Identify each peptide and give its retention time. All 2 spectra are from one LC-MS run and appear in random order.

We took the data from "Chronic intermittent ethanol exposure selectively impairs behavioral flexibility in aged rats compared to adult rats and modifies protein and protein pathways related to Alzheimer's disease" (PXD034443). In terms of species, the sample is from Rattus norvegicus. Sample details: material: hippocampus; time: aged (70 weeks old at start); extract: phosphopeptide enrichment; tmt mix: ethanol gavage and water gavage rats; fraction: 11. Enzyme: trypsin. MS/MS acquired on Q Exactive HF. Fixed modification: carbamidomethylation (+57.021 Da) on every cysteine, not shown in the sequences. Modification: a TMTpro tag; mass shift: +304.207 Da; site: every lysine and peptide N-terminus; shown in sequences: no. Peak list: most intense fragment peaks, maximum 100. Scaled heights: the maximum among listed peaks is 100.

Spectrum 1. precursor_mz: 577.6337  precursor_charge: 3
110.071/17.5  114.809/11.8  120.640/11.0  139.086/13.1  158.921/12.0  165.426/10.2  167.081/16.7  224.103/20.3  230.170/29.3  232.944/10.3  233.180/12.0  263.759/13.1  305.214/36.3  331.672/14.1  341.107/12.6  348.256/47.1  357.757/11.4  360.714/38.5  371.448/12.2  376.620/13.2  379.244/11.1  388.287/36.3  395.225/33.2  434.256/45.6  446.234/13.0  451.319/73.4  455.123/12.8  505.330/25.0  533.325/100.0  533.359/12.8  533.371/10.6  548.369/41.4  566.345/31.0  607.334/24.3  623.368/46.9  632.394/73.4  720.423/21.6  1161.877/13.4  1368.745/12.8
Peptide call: EVVPDS(+79.97)PGDK
Confidence: 0.99
Alternative assignments: none
Identified fragments: whole tag (305.214), y4 2+ (360.714), y5-H3PO4 2+ (395.225), b1 (434.256), y1 (451.319), a2 (505.330), b2 (533.325), y2 (566.345), y3 (623.368), b3 (632.394), y4 (720.423)
Retention time: 71.5 min

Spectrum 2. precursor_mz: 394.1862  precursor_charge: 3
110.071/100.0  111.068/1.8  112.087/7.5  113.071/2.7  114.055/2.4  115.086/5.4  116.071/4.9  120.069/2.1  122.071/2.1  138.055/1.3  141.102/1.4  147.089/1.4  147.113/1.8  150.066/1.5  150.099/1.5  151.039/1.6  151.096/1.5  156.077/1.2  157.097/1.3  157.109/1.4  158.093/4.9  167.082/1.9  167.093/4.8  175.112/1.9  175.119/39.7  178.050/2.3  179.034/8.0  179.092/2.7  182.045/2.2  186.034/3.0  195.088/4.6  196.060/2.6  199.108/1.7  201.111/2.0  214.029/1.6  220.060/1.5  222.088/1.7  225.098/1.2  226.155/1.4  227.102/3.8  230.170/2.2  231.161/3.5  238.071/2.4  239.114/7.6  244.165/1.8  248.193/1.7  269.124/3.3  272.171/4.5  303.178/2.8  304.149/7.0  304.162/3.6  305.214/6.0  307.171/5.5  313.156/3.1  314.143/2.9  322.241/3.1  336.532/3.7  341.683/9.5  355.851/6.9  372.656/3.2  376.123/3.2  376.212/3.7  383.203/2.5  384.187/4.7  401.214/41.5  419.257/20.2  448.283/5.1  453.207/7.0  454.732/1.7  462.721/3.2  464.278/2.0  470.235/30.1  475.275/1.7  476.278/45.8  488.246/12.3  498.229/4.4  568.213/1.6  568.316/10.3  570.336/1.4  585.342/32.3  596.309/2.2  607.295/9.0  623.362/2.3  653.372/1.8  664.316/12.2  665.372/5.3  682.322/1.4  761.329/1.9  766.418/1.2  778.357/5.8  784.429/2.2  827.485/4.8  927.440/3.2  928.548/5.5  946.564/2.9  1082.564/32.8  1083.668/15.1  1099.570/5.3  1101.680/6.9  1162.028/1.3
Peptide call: NGHS(+79.97)PER
Confidence: 0.99
Alternative assignments: none
Identified fragments: imm. H (110.071), imm. R-NH3 (112.087), y1-H2O (157.109), y1-NH3 (158.093), internal GH-CO (167.093), y1 (175.119), internal GH (195.088), internal PE-CO (199.108), y3 2+ (201.111), internal PE (227.102), y5-H3PO4 2+ (304.149), y2 (304.162), whole tag (305.214), b3 2+ (307.171), b4-H3PO4 2+ (341.683), y3-H2O (383.203), y3-NH3 (384.187), y3 (401.214), b1 (419.257), a2 (448.283), b6-H3PO4 2+ (454.732), y4-H3PO4 (470.235), b2 (476.278), y4 (568.213), a3 (585.342), b3-NH3 (596.309), y5-H3PO4 (607.295), y6-H3PO4 (664.316)
Retention time: 15.8 min